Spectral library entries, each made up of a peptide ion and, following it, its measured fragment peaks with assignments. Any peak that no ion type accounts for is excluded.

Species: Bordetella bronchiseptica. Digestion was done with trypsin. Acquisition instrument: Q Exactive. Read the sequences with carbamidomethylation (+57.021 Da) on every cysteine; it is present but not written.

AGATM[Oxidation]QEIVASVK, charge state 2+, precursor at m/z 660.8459
[101.071, 60][a2] [102.055, 18][imm E] [129.066, 43][b2] [129.102, 100][y1-H2O] [130.086, 41][y1-NH3]
[147.113, 71][y1] [200.103, 18][b3] [333.214, 25][y3] [404.250, 29][y4] [503.318, 20][y5]
[873.501, 25][y8]
Probability: 99%

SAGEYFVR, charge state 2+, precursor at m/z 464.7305
[102.056, 7][imm E] [112.087, 3][imm R-NH3] [120.081, 10][imm F] [129.066, 3][int AG] [131.082, 100][a2]
[136.076, 20][imm Y] [141.066, 5][b2-H2O] [158.093, 5][y1-NH3] [159.077, 41][b2] [175.119, 24][y1]
[187.072, 9][int GE] [198.088, 3][b3-H2O] [216.098, 9][b3] [219.149, 3][int FV-CO] [247.144, 3][int FV]
[257.161, 7][y2-NH3] [258.109, 2][int AGE] [274.188, 8][y2] [283.144, 5][int YF-CO] [311.140, 5][int YF]
[350.135, 10][int GEY] [404.230, 5][y3-NH3] [421.256, 14][y3] [497.203, 2][int GEYF] [567.295, 2][y4-NH3]
[584.320, 29][y4] [713.359, 5][y5] [770.384, 60][y6] [841.415, 4][y7]
Probability: 99%

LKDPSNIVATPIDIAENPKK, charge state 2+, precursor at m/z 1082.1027
[129.102, 95][y1-H2O] [147.112, 12][y1] [226.154, 56][int PK] [242.186, 15][b2] [299.134, 31][int PSN]
[326.169, 19][int PID] [339.203, 14][b3-H2O] [357.212, 49][b3] [372.261, 55][y3] [412.218, 44][int PSNI]
[414.161, 30][int DPSN] [486.303, 33][y4] [511.286, 14][b10-H2O++] [615.349, 19][y5] [686.380, 17][y6]
[768.422, 33][b7] [799.463, 25][y7] [867.484, 26][b8] [904.000, 21][y17++] [938.521, 19][b9]
[1039.564, 23][b10] [1124.630, 100][y10] [1225.666, 46][y11] [1296.719, 75][y12] [1395.785, 86][y13]
[1508.865, 14][y14] [1806.981, 15][y17]
Probability: 99%

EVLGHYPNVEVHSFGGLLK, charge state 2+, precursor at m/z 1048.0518
[110.072, 100][imm H] [120.081, 28][imm F] [129.102, 33][y1-H2O] [130.087, 16][y1-NH3] [136.076, 29][imm Y]
[147.113, 22][y1] [167.093, 21][int GH-CO] [195.087, 28][int GH] [201.123, 19][a2] [212.102, 15][int PN]
[213.159, 10][int VL] [228.135, 10][int GGL] [229.118, 12][b2] [235.106, 10][int SF] [273.134, 12][int HY-CO]
[301.129, 18][int HY] [308.171, 24][int LGH] [311.170, 27][int PNV] [358.150, 12][int GHY] [440.212, 15][int PNVE]
[471.234, 18][int LGHY] [487.323, 13][y5] [508.288, 50][a5] [518.271, 25][b5-H2O] [536.284, 70][b5]
[539.285, 9][int PNVEV] [634.388, 11][y6] [671.352, 32][a6] [681.337, 15][b6-H2O] [699.347, 49][b6]
[721.420, 26][y7] [858.481, 28][y8] [861.913, 10][b16++] [957.542, 11][y9] [1039.533, 13][prec-NH3++]
[1396.755, 91][y13] [1559.806, 22][y14]
Probability: 99%